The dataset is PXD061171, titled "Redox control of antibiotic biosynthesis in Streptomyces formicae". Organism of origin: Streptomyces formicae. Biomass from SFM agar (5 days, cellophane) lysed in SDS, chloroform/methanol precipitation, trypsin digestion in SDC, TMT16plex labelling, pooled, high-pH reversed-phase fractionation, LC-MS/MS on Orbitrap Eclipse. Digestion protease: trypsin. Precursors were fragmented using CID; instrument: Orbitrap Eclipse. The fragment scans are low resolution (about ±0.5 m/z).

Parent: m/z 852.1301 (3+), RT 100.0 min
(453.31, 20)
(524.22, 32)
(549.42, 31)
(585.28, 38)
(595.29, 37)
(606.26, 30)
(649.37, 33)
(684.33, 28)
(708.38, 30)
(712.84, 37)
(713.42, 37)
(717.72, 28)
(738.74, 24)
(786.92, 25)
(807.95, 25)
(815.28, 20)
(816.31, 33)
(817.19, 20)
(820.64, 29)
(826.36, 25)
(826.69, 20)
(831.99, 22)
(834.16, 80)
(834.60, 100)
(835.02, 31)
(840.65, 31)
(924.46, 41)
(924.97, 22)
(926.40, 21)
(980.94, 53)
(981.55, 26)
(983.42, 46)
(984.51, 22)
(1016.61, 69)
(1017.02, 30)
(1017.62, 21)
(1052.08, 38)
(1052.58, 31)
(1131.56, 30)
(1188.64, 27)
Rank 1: (+304.21)-PVVAGVNGVAAGAGFGFALAADYR (prob. 90%)
Modified residues: a TMTpro tag on the N-terminus
Monoisotopic mass: 2553.3664 Da
Bonds covered: 8 of 23
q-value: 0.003
Protein: Enoyl-CoA hydratase (KY5_5250c, A0A291QFD4)
Organism: Streptomyces formicae
Precursor neutral mass: 2553.368 Da
Ion assignments:
453.31: y3 +DYR
524.22: y4 +A
595.29: y5 +A
708.38: y6 +L
926.40: y8 +FA
983.42: y9 +G
684.33: b13^2
712.84: b14^2 +G
786.92: b15^2 +F
815.28: b16^2 +G
980.94: b19^2 +FAL
1052.08: b21^2 +AA
981.55: b8-NH3
924.46: b18^2 or b7-NH3
984.51: y9 M+1